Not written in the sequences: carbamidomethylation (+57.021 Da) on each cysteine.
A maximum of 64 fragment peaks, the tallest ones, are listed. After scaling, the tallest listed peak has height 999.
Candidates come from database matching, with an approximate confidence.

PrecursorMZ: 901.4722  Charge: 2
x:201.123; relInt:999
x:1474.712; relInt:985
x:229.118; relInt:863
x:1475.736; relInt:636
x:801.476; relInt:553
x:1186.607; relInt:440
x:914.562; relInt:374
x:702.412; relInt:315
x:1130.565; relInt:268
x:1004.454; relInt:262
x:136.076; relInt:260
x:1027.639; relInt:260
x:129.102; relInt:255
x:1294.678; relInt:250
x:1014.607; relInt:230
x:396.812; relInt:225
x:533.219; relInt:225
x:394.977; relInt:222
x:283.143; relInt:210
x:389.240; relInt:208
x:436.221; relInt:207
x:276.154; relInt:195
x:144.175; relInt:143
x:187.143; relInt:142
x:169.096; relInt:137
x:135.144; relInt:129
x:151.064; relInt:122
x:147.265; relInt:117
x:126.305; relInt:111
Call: DLVGDCDLIVEAILEK [90%]
Mods: only the fixed ones; Formula: C78H132N18O28S; Mass error: +6.6 ppm; Matched intensity: 43%; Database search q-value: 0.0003; Protein: 3-hydroxybutyryl-CoA dehydrogenase (HMP0721_1665, E6MHW0); Location: 77-92
Identified fragments:
129.10	y1-H2O
201.12	a2
229.12	b2
276.15	y2
389.24	y3
702.41	y6
801.48	y7
914.56	y8
1027.64	y9

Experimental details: The study's record names Anaerostipes caccae and Pseudoramibacter alactolyticus. The sample: material: cells; time: mid-exponential phase. The digestion used trypsin. These are HCD spectra acquired on Q Exactive.